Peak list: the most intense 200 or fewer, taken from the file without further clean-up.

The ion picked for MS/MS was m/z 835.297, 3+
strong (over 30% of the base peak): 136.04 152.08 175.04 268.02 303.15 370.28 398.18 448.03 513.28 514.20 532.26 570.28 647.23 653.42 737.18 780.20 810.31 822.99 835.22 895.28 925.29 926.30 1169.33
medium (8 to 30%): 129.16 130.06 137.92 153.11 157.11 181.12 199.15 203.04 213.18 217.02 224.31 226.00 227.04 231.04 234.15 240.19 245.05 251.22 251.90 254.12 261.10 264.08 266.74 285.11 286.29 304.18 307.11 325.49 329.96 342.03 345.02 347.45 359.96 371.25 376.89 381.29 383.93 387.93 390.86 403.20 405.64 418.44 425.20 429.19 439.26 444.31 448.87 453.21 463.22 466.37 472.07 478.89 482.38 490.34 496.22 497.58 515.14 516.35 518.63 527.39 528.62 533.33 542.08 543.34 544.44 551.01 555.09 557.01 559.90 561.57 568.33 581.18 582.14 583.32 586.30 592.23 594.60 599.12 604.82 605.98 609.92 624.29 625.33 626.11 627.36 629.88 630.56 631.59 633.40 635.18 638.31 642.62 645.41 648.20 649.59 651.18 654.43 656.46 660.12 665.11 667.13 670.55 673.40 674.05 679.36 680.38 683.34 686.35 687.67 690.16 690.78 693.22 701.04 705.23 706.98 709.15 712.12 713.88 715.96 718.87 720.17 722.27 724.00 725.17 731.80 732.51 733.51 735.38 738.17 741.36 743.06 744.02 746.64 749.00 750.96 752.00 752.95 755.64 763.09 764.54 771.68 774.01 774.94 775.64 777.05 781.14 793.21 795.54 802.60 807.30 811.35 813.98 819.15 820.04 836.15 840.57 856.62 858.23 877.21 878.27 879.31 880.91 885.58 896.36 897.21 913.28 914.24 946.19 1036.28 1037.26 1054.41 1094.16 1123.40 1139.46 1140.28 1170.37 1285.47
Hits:
- RQIDS[+79.9663]S[+79.9663]EDEDDEDYDNDKR (99%)
Formula: C91H140N28O51P2; Monoisotopic mass: 2502.8697 Da; Intensity explained: 21%; Bond coverage: 11 of 18; From protein: Chromodomain-helicase-DNA-binding protein 1 (Chd1, P40201); Residues: 210-228; Measured neutral mass: 2502.869 Da
Ions assigned: 136.04 is Y immonium, 513.28 is b4+, 303.15 is y2+, 810.31 is y6+, 152.08 is y2++, 532.26 is y4+, 398.18 is b3+, 925.29 is y7+, 647.23 is y5+, 175.04 is y1+, 514.20 is b4+ M+1, 926.30 is y7+ M+1, 1169.33 is y9+, 370.28 is a3+, 811.35 is y6+ M+1, 1170.37 is y9+ M+1, 1054.41 is y8+, 285.11 is b2+, 496.22 is b4-NH3+, 533.33 is y4+ M+1

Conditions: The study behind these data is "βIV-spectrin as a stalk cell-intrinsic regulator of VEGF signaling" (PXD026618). The sample comes from Mus musculus. Recorded for this sample: material: endothelial cells; extract: phosphopeptide enrichment, TiO2. The experiment used Orbitrap Fusion Lumos as its mass spectrometer. The fragment scans are low resolution (about ±0.5 m/z).